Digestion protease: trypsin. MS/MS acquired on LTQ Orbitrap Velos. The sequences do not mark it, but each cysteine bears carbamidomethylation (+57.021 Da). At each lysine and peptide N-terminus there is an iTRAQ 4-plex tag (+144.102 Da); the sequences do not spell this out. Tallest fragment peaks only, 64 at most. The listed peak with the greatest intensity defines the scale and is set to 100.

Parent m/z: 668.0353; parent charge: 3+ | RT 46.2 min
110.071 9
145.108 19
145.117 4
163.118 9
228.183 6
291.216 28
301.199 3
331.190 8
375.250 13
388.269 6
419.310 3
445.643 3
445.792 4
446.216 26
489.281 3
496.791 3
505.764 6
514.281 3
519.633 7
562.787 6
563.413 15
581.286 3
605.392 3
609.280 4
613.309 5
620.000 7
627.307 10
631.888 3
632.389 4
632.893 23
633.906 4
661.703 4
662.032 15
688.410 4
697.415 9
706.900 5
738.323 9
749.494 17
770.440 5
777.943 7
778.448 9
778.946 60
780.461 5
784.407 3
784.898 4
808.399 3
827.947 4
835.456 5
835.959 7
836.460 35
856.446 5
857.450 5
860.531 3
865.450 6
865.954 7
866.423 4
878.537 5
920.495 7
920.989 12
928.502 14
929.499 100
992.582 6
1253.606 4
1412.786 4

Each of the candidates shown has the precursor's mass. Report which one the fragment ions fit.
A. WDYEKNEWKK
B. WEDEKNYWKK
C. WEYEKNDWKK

A. Matching b and y ions: 20 for A, 9 for B and 9 for C.

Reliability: 99%
Explained peaks:
  291.22 y1
  563.41 y2
  749.49 y3
  375.25 y3^2
  878.54 y4
  992.58 y5
  496.79 y5^2
  632.89 y6^2
  697.42 y7^2
  778.95 y8^2
  519.63 y8^3
  836.46 y9^2
  331.19 b1
  446.22 b2
  609.28 b3
  738.32 b4
  505.76 b5^2
  562.79 b6^2
  1253.61 b7
  627.31 b7^2
  856.45 b9^2
  860.53 y4-18
  688.41 y7-18^2
  827.95 y9-17^2
  581.29 a3
  662.03 parent-18^3